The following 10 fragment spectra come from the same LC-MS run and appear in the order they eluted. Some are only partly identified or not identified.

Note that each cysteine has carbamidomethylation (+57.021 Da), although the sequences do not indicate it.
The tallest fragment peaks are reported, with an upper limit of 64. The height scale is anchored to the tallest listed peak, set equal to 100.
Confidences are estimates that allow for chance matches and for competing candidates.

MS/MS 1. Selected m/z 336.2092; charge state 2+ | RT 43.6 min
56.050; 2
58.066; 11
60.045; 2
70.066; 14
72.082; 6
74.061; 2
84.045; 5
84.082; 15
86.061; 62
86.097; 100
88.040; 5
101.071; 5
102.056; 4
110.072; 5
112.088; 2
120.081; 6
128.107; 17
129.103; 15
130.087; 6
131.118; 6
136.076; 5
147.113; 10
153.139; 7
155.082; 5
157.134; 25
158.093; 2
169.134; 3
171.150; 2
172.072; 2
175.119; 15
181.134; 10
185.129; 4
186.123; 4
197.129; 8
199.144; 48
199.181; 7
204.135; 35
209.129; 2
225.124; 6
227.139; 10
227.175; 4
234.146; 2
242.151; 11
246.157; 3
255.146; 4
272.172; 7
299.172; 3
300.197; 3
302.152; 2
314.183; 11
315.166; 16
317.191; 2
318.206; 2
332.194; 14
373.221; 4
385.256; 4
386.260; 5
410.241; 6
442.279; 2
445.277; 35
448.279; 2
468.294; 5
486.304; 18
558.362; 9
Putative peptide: unknown

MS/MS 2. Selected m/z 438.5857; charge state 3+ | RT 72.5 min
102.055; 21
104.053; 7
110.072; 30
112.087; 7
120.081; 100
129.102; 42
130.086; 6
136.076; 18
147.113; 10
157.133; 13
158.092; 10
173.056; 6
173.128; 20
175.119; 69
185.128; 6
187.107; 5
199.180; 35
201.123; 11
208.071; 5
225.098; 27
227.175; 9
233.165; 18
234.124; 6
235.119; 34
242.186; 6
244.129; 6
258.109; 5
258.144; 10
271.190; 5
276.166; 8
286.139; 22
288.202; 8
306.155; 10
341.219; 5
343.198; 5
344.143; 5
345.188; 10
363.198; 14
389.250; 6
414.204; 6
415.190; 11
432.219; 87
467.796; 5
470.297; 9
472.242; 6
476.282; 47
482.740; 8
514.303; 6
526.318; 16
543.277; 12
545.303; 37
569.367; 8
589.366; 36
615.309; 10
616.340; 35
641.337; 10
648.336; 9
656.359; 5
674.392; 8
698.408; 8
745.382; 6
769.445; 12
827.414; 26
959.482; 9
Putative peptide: KLEVNEAELLR (moderate, 65%)
Peak assignments:
| m/z | ion |
|---|---|
| 102.055 | imm. E |
| 112.087 | imm. R-NH3 |
| 158.092 | y(1)-NH3 |
| 175.119 | y(1) |
| 242.186 | b(2) |
| 288.202 | y(2) |
| 470.297 | b(4) |
| 827.414 | y(7)-NH3 |

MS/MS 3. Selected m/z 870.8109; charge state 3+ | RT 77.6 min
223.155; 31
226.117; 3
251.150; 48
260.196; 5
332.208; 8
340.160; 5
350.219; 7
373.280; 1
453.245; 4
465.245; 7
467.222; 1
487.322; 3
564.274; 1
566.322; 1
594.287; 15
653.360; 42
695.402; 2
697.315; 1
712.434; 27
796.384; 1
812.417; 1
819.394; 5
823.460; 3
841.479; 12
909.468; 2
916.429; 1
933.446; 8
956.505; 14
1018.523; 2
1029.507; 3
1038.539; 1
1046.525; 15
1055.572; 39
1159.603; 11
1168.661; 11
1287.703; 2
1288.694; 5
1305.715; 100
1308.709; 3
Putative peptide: unidentified

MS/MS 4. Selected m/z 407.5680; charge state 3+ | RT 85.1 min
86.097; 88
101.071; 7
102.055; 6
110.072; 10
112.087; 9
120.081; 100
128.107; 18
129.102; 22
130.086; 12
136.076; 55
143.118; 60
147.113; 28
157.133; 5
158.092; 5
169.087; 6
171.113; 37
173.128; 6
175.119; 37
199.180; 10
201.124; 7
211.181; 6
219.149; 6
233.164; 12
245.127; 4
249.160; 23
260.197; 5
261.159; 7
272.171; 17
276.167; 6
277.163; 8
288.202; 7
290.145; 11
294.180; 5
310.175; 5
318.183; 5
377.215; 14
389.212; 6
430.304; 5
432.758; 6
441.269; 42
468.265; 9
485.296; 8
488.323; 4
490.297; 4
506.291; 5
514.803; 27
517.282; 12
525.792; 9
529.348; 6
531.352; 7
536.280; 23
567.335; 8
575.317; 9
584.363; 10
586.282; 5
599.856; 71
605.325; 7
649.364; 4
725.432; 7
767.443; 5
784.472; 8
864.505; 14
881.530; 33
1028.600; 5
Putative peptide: KLFVQDLTTR (moderate, 80%)
Peak assignments:
| m/z | ion |
|---|---|
| 86.097 | imm. L/I |
| 101.071 | imm. Q |
| 112.087 | imm. R-NH3 |
| 120.081 | imm. F |
| 158.092 | y(1)-NH3 |
| 175.119 | y(1) |
| 276.167 | y(2) |
| 377.215 | y(3) |
| 488.323 | b(4) |
| 490.297 | y(4) |
| 605.325 | y(5) |

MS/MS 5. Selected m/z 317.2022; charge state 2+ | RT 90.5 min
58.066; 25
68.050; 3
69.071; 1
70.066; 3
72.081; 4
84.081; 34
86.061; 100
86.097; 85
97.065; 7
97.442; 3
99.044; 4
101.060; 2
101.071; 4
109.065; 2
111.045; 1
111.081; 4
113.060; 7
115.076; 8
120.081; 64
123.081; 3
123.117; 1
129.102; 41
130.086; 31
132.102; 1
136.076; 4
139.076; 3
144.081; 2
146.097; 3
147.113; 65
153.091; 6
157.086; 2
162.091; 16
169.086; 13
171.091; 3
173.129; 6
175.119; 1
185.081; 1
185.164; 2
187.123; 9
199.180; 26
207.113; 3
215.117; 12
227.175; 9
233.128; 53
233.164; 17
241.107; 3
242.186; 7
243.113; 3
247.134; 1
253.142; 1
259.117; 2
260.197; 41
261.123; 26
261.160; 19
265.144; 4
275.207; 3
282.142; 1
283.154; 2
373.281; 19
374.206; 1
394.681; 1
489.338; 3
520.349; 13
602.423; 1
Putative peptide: unidentified

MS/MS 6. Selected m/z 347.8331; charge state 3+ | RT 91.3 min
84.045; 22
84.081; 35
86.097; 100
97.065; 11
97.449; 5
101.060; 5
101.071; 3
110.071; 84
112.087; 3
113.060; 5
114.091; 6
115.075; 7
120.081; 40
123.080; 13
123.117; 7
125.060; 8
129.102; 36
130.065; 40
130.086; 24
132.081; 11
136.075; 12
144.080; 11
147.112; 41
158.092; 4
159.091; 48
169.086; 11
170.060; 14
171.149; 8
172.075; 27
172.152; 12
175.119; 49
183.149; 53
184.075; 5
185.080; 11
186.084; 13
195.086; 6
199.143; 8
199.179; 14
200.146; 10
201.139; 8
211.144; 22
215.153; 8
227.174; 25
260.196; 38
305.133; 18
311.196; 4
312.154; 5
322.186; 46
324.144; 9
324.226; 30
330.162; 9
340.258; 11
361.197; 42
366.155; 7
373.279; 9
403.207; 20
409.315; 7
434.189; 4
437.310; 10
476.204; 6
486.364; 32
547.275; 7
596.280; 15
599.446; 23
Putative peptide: no peptide assigned

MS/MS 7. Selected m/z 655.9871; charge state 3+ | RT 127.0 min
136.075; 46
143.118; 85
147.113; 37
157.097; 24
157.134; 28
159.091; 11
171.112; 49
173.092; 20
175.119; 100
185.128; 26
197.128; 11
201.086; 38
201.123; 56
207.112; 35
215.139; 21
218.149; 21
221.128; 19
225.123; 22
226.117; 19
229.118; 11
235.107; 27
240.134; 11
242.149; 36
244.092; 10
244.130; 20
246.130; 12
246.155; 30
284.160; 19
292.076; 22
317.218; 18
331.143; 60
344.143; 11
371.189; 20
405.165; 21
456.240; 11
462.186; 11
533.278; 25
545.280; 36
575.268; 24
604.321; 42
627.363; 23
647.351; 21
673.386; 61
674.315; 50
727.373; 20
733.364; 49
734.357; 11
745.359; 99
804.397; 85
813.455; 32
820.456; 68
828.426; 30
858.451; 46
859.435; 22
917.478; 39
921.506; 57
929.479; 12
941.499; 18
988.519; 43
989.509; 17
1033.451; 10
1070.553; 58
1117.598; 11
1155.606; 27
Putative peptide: no confident match

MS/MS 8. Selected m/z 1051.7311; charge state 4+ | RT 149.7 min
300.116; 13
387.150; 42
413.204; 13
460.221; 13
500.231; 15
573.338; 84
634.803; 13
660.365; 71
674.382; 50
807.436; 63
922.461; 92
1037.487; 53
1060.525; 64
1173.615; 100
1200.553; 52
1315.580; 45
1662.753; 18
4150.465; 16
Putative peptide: not identified

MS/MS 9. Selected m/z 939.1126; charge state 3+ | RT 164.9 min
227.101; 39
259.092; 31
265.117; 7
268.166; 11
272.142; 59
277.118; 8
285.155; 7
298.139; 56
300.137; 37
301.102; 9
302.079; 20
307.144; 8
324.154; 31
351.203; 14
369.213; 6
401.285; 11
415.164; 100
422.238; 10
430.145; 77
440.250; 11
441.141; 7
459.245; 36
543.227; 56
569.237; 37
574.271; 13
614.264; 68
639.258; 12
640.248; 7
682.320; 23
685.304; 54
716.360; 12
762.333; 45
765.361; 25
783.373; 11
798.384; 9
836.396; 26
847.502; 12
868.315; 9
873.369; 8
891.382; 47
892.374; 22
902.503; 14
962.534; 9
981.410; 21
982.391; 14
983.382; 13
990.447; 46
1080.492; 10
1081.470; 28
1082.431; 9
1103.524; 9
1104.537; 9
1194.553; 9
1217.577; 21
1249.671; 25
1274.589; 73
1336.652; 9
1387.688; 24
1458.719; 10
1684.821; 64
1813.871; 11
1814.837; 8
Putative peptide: no peptide assigned

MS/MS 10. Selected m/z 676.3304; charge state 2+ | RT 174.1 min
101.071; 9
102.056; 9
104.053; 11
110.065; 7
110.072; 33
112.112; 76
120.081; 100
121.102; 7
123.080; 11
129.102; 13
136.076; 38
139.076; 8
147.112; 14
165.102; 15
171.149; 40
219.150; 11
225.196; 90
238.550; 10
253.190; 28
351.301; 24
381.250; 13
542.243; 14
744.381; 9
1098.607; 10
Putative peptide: none found

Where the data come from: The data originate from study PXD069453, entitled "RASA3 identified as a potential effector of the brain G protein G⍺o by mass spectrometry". organism=Mus musculus. Recorded for this sample: material: whole brain lysate immunoprecipitate; treatment: anti-Gαo IP, GTPγS; dose: 100 µM nucleotide; extract: gel plug in-gel tryptic digest. The enzyme used for digestion was trypsin. Acquisition instrument: Q Exactive Plus.